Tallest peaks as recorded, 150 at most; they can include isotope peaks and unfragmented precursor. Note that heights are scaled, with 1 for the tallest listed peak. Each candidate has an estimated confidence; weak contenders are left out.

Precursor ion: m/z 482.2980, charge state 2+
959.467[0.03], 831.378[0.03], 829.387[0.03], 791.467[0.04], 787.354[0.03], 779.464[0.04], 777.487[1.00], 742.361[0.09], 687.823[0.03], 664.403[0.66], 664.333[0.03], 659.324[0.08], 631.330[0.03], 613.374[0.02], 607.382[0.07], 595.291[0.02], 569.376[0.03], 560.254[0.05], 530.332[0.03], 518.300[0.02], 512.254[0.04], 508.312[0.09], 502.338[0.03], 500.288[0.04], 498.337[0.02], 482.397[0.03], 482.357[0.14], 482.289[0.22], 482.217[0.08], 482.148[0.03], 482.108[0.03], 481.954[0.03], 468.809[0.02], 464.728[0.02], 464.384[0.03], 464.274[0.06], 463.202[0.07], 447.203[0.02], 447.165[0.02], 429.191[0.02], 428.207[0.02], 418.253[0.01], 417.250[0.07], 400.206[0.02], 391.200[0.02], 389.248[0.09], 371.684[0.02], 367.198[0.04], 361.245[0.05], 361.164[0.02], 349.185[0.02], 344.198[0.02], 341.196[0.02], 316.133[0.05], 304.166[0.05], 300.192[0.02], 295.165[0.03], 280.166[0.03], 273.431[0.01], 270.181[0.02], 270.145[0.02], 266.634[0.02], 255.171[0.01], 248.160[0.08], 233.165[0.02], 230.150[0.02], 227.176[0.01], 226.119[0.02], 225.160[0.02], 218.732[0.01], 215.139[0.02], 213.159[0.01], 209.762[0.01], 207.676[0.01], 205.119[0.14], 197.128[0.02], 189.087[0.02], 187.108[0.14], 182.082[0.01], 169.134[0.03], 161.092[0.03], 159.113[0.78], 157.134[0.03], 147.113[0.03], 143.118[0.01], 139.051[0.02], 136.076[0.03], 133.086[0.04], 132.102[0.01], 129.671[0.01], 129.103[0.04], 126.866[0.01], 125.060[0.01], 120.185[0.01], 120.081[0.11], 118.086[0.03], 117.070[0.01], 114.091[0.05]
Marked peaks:
| m/z | ion |
|---|---|
| 147.113 | y1 +K |
| 248.160 | y2 +T |
| 361.245 | y3 +I |
| 508.312 | y4 +F |
| 607.382 | y5 +V |
| 664.403 | y6 +G |
| 777.487 | y7 +I |
| 389.248 | y7^2 |
| 187.108 | b2 +SV |
| 300.192 | b3 +I |
| 129.103 | y1-H2O |
| 230.150 | y2-H2O |
| 159.113 | a2 |
| 197.128 | int(IT-H2O) |
| 213.159 | int(VI) |
| 215.139 | int(IT) |
| 270.181 | int(VIG) |
| 304.166 | int(GVF) |
| 417.250 | int(IGVF) |
| 120.081 | F immonium |
| 418.253 | int(IGVF)+i |
Peptide call: SVIGVFITK
How sure: near certain, 99%
Formula: C46H78N10O12 | Precursor mass error: +1.4 ppm | Intensity explained: 57% | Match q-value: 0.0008 | Protein: Sodium/potassium/calcium exchanger 3 (SLC24A3, Q9HC58) | Species: Homo sapiens | Stretches of unproven order: S1-V2

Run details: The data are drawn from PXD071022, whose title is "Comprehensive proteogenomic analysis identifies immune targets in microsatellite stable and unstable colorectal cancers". Source species: Homo sapiens. Digestion: none; peptides measured without protease treatment. Analysis was carried out on Orbitrap Ascend.